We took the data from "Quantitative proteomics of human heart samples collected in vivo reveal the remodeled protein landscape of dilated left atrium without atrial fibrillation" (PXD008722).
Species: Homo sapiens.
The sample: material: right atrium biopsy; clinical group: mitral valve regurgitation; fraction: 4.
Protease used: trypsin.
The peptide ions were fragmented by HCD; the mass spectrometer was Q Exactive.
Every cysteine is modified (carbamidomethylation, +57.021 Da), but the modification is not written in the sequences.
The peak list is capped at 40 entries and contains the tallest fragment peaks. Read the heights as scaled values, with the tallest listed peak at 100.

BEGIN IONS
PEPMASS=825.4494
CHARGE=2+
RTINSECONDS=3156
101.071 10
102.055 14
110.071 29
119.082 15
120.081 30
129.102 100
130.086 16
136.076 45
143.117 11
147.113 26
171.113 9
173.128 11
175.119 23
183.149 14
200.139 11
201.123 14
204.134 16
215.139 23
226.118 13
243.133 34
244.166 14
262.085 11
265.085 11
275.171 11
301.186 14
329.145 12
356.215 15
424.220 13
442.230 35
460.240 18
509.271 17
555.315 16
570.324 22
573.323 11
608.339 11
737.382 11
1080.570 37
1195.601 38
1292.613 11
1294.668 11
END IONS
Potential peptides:
1. KNLVDPFVEVSFAGK - 0.99
Modified residues: none | Calculated mass: 1648.8825 Da | Error: +1.1 ppm | Matched intensity: 51% | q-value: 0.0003
Labelled peaks:
  129.102 y1-18
  1195.601 y11
  1080.570 y10
  442.230 int NLVD
  120.081 F immonium
  147.113 y1
  570.324 b5
  509.271 y5
  204.134 y2
  130.086 y1-17
  102.055 E immonium
  226.118 b2-17
  275.171 y3
  737.382 y7
  1294.668 y12
  608.339 y6